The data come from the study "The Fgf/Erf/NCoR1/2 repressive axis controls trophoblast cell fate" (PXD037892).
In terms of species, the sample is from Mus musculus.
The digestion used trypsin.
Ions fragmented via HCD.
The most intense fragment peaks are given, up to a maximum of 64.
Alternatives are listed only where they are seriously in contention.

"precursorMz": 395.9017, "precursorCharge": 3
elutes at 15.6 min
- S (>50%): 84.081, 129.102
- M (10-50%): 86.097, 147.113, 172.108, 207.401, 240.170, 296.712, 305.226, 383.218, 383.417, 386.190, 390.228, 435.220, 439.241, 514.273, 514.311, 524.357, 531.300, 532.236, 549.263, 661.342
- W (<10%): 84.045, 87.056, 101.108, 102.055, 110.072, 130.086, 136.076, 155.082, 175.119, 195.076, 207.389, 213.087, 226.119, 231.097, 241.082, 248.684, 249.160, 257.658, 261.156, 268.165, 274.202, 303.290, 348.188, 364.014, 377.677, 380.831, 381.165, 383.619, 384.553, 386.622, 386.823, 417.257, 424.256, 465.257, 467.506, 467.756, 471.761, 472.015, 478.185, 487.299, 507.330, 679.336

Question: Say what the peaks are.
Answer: y1 = 147.113 | y2 = 261.156 | y3 = 348.188 | y4 = 435.220 | y5 = 549.263 | y9++ = 465.257 | b2++ = 129.102 | b5 = 524.357 | y1-NH3 = 130.086 | y5-NH3 = 532.236 | b2-NH3 = 240.170 | b5-NH3 = 507.330 | a1 = 101.108 | precursor-NH3+++ = 390.228 | internal-PGL = 268.165 | imm(K-NH3) = 84.081 | imm(L/I) = 86.097 | imm(N) = 87.056

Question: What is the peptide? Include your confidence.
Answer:
1. KKPGLLNSSNK	high, 99%

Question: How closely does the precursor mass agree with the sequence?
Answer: Against the calculated m/z of 395.9032, the error is -3.7 ppm.